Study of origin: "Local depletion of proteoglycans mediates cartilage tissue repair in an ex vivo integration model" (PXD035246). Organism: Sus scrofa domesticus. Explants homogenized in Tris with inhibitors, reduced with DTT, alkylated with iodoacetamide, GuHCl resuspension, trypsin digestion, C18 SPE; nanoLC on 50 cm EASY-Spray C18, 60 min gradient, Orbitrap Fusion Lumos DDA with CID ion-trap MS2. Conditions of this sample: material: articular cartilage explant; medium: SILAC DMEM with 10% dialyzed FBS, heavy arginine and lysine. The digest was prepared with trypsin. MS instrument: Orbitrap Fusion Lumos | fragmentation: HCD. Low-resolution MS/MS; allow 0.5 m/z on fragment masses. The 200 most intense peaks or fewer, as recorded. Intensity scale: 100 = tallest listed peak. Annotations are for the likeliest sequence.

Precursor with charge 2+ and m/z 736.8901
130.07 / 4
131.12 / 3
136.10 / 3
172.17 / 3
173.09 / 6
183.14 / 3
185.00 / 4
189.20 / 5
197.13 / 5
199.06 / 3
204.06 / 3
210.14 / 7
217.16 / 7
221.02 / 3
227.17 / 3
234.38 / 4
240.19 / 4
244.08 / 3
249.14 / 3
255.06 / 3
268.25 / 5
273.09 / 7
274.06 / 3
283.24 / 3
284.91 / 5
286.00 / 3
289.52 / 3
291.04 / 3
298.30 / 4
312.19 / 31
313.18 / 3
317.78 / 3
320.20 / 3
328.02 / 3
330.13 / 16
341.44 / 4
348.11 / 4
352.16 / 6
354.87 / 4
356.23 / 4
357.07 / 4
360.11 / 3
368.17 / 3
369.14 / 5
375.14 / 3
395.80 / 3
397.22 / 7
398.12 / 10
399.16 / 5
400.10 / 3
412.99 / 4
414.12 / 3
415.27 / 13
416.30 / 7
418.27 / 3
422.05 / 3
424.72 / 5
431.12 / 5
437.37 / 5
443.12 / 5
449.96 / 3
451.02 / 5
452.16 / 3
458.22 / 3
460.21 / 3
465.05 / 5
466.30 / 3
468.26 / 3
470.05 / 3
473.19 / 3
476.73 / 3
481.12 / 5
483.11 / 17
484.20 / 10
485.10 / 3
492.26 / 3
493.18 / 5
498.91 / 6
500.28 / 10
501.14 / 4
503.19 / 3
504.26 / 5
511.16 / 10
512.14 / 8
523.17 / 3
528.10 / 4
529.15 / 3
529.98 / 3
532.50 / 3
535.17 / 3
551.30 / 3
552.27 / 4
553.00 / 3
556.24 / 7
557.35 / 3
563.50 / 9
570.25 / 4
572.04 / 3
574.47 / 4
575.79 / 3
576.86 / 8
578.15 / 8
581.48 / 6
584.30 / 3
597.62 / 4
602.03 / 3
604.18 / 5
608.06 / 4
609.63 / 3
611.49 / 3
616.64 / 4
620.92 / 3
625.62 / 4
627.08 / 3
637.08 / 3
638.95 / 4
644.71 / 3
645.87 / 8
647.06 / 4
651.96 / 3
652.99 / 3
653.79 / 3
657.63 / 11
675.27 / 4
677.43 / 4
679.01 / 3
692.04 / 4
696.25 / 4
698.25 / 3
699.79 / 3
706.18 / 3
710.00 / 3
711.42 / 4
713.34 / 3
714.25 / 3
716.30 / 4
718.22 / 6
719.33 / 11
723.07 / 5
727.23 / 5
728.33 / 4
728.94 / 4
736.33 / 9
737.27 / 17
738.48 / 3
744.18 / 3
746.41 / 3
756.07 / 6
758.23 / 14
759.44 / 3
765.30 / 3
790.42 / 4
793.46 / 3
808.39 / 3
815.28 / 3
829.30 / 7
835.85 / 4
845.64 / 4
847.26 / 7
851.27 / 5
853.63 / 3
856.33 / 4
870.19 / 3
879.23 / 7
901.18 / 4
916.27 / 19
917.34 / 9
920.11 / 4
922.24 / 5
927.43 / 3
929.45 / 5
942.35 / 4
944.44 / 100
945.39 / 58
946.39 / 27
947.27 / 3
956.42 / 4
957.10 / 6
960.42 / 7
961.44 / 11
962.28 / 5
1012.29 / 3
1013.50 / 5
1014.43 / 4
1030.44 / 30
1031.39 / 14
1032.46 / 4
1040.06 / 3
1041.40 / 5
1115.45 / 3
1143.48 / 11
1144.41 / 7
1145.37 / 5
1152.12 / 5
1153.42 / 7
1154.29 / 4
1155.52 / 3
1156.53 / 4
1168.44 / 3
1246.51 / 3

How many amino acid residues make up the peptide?
Number of residues: 14.

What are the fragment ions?
556.24: y5, 758.23: y7 +TT, 829.30: y8 +A, 916.27: y9 +S, 1030.44: y10 +N, 1143.48: y11 +L, 330.13: b3 +DTL, 443.12: b4 +L, 563.50: y11-H2O++, 312.19: b3-H2O, 415.27: y8++ or a4, 1031.39: y10 M+1, 1144.41: y11 M+1

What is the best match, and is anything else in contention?
DTLLNSATTSLNSK[+8.0142] (high)

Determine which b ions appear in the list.
b3 and b4.

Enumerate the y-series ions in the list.
y5, y7, y8, y9, y10 and y11.

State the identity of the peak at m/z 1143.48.
m/z 1143.48 is assigned as y11, that is, the last 11 residues (LNSATTSLNSK), charge 1+.